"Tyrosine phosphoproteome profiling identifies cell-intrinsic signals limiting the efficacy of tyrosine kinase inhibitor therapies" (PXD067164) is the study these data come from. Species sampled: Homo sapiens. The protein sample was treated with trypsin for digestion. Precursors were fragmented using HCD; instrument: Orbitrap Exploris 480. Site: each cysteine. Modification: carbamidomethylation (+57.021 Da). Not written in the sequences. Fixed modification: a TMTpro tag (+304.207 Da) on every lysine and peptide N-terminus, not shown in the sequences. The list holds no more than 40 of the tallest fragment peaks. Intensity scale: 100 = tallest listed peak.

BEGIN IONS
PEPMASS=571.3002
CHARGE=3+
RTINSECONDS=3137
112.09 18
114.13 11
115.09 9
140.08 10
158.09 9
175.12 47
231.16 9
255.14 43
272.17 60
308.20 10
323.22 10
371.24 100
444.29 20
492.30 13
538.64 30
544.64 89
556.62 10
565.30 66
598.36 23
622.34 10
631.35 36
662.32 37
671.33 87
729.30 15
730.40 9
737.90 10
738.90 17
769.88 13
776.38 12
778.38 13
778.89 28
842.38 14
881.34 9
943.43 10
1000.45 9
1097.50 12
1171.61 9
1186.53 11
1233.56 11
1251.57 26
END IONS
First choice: RPGPGTLY[Phospho]DVPR (99%)
Molecular formula: C67[13C]7H120N19[15N]2O23P | Calculated monoisotopic mass: 1710.8779 Da | Error: +0.5 ppm | Intensity explained: 66% | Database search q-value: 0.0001 | Species: Homo sapiens | Precursor neutral mass: 1710.879 Da | Order not fixed by the main ion series: P2-G3, Y8-D9
Fragment ions: 371.24 = y3, 671.33 = b9 2+, 565.30 = precursor-H2O 3+, 272.17 = y2, 175.12 = y1, 255.14 = y2-NH3, 662.32 = b9-H2O 2+, 538.64 = precursor-H3PO4 3+, 1251.57 = y11, 598.36 = b3-NH3, 112.09 = imm(R-NH3), 729.30 = y5, 842.38 = y6, 492.30 = b7 2+, 1097.50 = y9, 1233.56 = y11-H2O, 308.20 = b3 2+, 943.43 = y7, 158.09 = y1-NH3, 1000.45 = y8, 231.16 = b1 2+